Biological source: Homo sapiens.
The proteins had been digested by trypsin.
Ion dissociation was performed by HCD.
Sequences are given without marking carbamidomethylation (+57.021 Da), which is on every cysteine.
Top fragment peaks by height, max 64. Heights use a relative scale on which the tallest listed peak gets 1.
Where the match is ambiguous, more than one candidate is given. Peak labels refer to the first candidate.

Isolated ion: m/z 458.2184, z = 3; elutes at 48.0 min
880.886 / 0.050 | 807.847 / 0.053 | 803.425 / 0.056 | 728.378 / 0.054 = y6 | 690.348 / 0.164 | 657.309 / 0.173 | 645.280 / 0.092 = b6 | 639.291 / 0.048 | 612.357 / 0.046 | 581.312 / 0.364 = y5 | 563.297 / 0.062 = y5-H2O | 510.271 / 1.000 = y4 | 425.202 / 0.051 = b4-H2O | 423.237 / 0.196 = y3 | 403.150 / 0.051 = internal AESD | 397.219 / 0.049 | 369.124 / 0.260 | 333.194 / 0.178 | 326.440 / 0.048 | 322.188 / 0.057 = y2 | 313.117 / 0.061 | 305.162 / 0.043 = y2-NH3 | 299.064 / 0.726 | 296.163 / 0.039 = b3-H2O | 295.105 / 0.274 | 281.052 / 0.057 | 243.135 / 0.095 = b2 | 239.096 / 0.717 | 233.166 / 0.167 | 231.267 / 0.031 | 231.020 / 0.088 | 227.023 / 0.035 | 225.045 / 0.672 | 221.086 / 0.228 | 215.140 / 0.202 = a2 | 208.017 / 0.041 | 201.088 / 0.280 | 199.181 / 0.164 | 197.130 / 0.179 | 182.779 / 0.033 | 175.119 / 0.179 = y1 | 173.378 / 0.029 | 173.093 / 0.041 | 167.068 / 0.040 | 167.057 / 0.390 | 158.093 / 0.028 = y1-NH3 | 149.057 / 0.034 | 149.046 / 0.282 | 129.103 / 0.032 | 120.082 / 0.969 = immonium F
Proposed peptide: ELAESDFASTFR - 99%
Elemental formula: C60H89N15O22
Theoretical neutral mass: 1371.6307 Da
Precursor mass error: +2.0 ppm
Explained intensity: 38%
Backbone bonds with an ion: 7 of 11
Source protein: COP9 signalosome complex subunit 7a (COPS7A, Q9UBW8)
Position in protein: 54-65
Taxon: Homo sapiens
Observed mass: 1371.633 Da